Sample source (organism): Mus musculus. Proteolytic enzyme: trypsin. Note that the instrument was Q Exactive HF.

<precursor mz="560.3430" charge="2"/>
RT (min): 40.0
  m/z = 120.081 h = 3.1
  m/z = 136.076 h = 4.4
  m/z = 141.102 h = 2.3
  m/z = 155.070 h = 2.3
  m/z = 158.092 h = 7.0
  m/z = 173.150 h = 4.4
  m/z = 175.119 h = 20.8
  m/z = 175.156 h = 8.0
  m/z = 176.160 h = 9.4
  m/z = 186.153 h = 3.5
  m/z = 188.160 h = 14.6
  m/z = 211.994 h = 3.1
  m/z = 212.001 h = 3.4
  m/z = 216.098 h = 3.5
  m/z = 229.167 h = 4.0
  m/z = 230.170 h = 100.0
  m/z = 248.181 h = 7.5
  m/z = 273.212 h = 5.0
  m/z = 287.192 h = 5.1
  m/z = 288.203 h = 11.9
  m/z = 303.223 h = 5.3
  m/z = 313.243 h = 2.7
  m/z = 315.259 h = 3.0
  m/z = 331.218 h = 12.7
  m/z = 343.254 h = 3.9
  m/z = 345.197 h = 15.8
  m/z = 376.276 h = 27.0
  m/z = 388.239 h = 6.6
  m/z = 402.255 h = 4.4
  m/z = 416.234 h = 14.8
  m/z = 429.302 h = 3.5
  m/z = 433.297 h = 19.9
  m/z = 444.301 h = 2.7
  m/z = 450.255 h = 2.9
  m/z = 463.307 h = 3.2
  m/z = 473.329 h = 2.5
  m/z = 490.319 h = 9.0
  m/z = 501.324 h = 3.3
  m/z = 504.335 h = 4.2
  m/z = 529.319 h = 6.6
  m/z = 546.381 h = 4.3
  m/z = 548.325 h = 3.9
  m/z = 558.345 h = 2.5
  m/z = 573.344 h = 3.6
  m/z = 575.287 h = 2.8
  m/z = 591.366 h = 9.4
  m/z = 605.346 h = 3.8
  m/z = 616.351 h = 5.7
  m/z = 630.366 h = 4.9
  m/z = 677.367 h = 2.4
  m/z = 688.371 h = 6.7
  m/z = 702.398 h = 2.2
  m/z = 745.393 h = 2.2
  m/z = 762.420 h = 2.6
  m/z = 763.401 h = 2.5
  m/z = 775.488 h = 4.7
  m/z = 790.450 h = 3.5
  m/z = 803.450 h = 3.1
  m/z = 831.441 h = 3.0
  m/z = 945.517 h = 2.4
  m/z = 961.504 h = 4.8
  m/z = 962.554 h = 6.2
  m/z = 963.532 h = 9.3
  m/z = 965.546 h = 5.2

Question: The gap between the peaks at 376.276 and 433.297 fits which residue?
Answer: The two peaks differ by 57.021; this matches glycine (G), residue mass 57.021.

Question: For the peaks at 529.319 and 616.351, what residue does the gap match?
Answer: The interval measures 87.032 and matches serine (S), residue mass 87.032.

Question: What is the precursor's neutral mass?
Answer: Taking the proton mass 1.00728 off the m/z and then multiplying by 2 gives 1118.671 Da.

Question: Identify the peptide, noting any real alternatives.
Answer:
  [+229.1629]-DAISAGK[+229.1629] (99%)

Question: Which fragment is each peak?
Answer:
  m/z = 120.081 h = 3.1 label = none
  m/z = 136.076 h = 4.4 label = none
  m/z = 141.102 h = 2.3 label = none
  m/z = 155.070 h = 2.3 label = none
  m/z = 158.092 h = 7.0 label = none
  m/z = 173.150 h = 4.4 label = none
  m/z = 175.119 h = 20.8 label = none
  m/z = 175.156 h = 8.0 label = none
  m/z = 176.160 h = 9.4 label = none
  m/z = 186.153 h = 3.5 label = none
  m/z = 188.160 h = 14.6 label = none
  m/z = 211.994 h = 3.1 label = none
  m/z = 212.001 h = 3.4 label = none
  m/z = 216.098 h = 3.5 label = SAG internal
  m/z = 229.167 h = 4.0 label = none
  m/z = 230.170 h = 100.0 label = tag ion
  m/z = 248.181 h = 7.5 label = none
  m/z = 273.212 h = 5.0 label = none
  m/z = 287.192 h = 5.1 label = none
  m/z = 288.203 h = 11.9 label = none
  m/z = 303.223 h = 5.3 label = none
  m/z = 313.243 h = 2.7 label = none
  m/z = 315.259 h = 3.0 label = none
  m/z = 331.218 h = 12.7 label = none
  m/z = 343.254 h = 3.9 label = none
  m/z = 345.197 h = 15.8 label = b1
  m/z = 376.276 h = 27.0 label = y1
  m/z = 388.239 h = 6.6 label = a2
  m/z = 402.255 h = 4.4 label = none
  m/z = 416.234 h = 14.8 label = b2
  m/z = 429.302 h = 3.5 label = none
  m/z = 433.297 h = 19.9 label = y2
  m/z = 444.301 h = 2.7 label = none
  m/z = 450.255 h = 2.9 label = none
  m/z = 463.307 h = 3.2 label = none
  m/z = 473.329 h = 2.5 label = none
  m/z = 490.319 h = 9.0 label = none
  m/z = 501.324 h = 3.3 label = a3
  m/z = 504.335 h = 4.2 label = y3
  m/z = 529.319 h = 6.6 label = b3
  m/z = 546.381 h = 4.3 label = none
  m/z = 548.325 h = 3.9 label = none
  m/z = 558.345 h = 2.5 label = none
  m/z = 573.344 h = 3.6 label = none
  m/z = 575.287 h = 2.8 label = none
  m/z = 591.366 h = 9.4 label = y4
  m/z = 605.346 h = 3.8 label = none
  m/z = 616.351 h = 5.7 label = b4
  m/z = 630.366 h = 4.9 label = none
  m/z = 677.367 h = 2.4 label = none
  m/z = 688.371 h = 6.7 label = none
  m/z = 702.398 h = 2.2 label = none
  m/z = 745.393 h = 2.2 label = none
  m/z = 762.420 h = 2.6 label = none
  m/z = 763.401 h = 2.5 label = none
  m/z = 775.488 h = 4.7 label = y6
  m/z = 790.450 h = 3.5 label = none
  m/z = 803.450 h = 3.1 label = none
  m/z = 831.441 h = 3.0 label = none
  m/z = 945.517 h = 2.4 label = none
  m/z = 961.504 h = 4.8 label = none
  m/z = 962.554 h = 6.2 label = none
  m/z = 963.532 h = 9.3 label = none
  m/z = 965.546 h = 5.2 label = none

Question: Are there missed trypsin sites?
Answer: Zero missed sites.

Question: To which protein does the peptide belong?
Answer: Calcium homeostasis endoplasmic reticulum protein (Cherp, Q8CGZ0), residues 171 to 177.